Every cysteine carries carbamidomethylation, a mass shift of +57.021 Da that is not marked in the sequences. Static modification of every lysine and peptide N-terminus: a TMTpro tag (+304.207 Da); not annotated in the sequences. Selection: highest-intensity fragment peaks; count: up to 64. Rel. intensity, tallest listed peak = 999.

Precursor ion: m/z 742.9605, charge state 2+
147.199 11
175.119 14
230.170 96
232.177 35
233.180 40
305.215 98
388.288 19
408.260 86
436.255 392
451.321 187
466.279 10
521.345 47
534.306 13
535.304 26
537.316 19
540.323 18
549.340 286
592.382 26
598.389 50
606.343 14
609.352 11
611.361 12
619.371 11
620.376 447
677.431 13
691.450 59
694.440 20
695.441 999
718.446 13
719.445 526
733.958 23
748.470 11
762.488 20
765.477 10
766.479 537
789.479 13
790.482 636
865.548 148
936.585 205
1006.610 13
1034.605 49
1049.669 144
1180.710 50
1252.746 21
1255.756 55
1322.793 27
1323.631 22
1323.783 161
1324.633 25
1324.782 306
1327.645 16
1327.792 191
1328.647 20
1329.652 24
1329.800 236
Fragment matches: 695.441 (y3); 790.482 (b5); 766.479 (y4); 719.445 (b4); 620.376 (b3); 436.255 (b1); 549.340 (b2); 936.585 (y6); 451.321 (y1); 865.548 (y5); 1049.669 (y7); 305.215 (intact tag); 408.260 (a1); 691.450 (a4); 598.389 (y2); 1034.605 (b7); 521.345 (a2); 592.382 (a3); 733.958 (p-H2O++); 762.488 (a5); 1006.610 (a7); 677.431 (y3-H2O); 748.470 (y4-H2O)
Best match: MIAVAPFK
Probability correct: 0.99
PTMs: only the fixed ones
Chemical formula: C58[13C]14H119N11[15N]4O15S
Calculated monoisotopic mass: 1483.9082 Da
Precursor mass error: -1.2 ppm
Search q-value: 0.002
Source protein: Glutathione S-transferase A4 (Gsta4, P24472)
Protein positions: 105-112
Order taken from the database: none

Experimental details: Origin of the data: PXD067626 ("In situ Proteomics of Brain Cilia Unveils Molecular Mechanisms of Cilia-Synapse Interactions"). Sample species: Mus musculus. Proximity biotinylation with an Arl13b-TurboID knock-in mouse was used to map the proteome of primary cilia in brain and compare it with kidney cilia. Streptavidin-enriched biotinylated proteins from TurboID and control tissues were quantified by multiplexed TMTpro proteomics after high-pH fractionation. Sample conditions: extract: streptavidin-enriched biotinylated proteins; fraction: fraction 11. Proteolytic enzyme: trypsin. Note that fragmentation was by HCD.